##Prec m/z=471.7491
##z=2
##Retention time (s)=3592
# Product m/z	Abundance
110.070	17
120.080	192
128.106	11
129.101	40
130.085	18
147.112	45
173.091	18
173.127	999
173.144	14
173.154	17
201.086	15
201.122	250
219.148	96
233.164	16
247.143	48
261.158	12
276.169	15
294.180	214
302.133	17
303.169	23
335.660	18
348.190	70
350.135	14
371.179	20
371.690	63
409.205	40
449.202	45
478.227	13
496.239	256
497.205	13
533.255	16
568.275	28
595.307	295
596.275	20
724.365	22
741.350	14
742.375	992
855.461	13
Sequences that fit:
1. SLFVSDFK (very high, 99%)
Modifications: none
Monoisotopic mass: 941.4858 Da
Error: -2.3 ppm
Intensity explained: 94%
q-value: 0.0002
Order not fixed by the main ion series: none
Explained peaks: a2 173.13 | y6 742.38 | y5 595.31 | y4 496.24 | b2 201.12 | y2 294.18 | Imm-F 120.08 | FV-CO internal 219.15 | b3 348.19 | y6++ 371.69 | FV internal 247.14 | FVSD internal 449.20 | y1 147.11 | y1-H2O 129.10 | y3 409.21 | y6-H2O 724.37 | y1-NH3 130.09 | VSD internal 302.13 | LF-CO internal 233.16 | y2-H2O 276.17 | SDF internal 350.14 | y7 855.46 | y4-H2O 478.23 | LF internal 261.16

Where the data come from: Species in the dataset: Yarrowia lipolytica and Rhodotorula toruloides. Experimental condition: strain: IFO0880; material: cells; method: label-free data-dependent acquisition, Orbitrap Fusion Lumos. The enzyme used for digestion was trypsin. Fragmentation method: HCD.